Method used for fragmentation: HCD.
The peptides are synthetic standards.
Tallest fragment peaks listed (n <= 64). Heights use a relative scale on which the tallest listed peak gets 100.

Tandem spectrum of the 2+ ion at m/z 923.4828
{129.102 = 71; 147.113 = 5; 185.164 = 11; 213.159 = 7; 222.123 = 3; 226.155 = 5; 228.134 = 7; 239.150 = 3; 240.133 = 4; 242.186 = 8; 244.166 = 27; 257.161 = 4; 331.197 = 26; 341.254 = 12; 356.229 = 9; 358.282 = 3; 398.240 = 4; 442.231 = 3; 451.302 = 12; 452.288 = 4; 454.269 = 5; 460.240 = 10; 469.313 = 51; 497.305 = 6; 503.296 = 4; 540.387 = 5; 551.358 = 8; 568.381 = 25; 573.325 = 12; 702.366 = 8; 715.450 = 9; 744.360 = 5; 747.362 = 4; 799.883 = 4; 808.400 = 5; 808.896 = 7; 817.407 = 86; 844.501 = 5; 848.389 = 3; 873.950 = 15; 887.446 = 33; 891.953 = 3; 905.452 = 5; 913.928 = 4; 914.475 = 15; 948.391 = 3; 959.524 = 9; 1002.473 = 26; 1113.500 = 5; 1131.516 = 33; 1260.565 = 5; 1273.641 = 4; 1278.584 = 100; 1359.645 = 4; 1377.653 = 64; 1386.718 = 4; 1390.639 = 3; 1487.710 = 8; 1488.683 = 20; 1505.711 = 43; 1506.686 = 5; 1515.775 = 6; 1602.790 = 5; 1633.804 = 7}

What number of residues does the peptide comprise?
Residue count: 16.

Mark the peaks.
- y1, 147.113
- y2, 244.166
- y3, 331.197
- y4, 460.240
- y5, 573.325
- y6, 702.366
- y8, 887.446
- y9, 1002.473
- y10, 1131.516
- y11, 1278.584
- y12, 1377.653
- y13, 1505.711
- y14, 1633.804
- y14(2+), 817.407
- y15(2+), 873.950
- b2, 213.159
- b3, 341.254
- b4, 469.313
- b5, 568.381
- b6, 715.450
- b8, 959.524
- b11, 1273.641
- b12, 1386.718
- b13, 1515.775
- b14, 1602.790
- y1-H2O, 129.102
- y2-H2O, 226.155
- y4-H2O, 442.231
- y10-H2O, 1113.500
- y11-H2O, 1260.565
- y12-H2O, 1359.645
- y13-H2O, 1487.710
- y13-NH3, 1488.683
- y13-H2O(2+), 744.360
- y14-H2O(2+), 808.400
- y14-NH3(2+), 808.896
- b4-H2O, 451.302
- b4-NH3, 452.288
- b5-NH3, 551.358
- a2, 185.164
- a5, 540.387
- precursor-H2O(2+), 914.475
- int(QV), 228.134
- int(LK), 242.186
- int(KQ), 257.161
- int(KQV), 356.229
- int(KQVF), 503.296

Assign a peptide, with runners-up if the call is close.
{"VLKQVFEDGQELESPK": "99%"}

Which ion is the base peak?
m/z: 1278.584 | Ion: y11 | Description: the last 11 residues (FEDGQELESPK), charge 1+

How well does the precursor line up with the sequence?
The computed m/z is 923.4833; the error is therefore -0.5 ppm.